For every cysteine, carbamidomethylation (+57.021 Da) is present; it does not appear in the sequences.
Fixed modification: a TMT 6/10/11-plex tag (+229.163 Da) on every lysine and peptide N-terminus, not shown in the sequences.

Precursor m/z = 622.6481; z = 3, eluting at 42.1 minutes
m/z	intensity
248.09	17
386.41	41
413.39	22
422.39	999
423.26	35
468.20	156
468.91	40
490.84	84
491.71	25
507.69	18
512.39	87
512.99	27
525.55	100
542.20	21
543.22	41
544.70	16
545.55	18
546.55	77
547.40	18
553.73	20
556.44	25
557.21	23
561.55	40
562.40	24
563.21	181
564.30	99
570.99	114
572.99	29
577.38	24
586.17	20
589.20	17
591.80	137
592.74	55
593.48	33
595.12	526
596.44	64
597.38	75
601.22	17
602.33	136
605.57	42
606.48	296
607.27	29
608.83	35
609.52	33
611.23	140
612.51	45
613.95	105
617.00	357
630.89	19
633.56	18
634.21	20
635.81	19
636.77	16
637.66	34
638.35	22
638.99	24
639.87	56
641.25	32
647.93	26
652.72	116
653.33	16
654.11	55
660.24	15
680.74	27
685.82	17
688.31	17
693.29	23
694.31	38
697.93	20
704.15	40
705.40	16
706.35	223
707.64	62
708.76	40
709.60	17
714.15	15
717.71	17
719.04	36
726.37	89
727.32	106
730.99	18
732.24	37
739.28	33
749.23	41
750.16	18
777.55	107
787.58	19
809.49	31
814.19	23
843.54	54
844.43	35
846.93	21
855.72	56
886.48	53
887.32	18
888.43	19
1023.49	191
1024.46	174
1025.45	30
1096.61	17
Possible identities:
1) RGVVSDHCYPFSGR (prob. 0.90)
Calculated monoisotopic mass: 1864.9205 Da; Backbone bonds with an ion: 5 of 13; Protein match: Tubulointerstitial nephritis antigen-like (TINAGL1, Q9GZM7); Precursor neutral mass: 1864.922 Da; Order taken from the database: G2-D6, P10-R14
Peak labels: y5 563.21 | y6 726.37 | y7 886.48 | y8 1023.49 | y8(2+) 512.39 | b1 386.41 | b6 843.54 | b6(2+) 422.39 | b7(2+) 490.84 | b8(2+) 570.99 | b9(2+) 652.72 | precursor-H2O(3+) 617.00 | b6 iso1 844.43 | y7 iso1 887.32

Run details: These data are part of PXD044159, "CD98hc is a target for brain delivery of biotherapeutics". The analysed material came from Homo sapiens. The proteins had been digested by trypsin. Instrument and fragmentation method: Orbitrap Fusion, CID. Expect fragment mass errors of up to 0.5 m/z.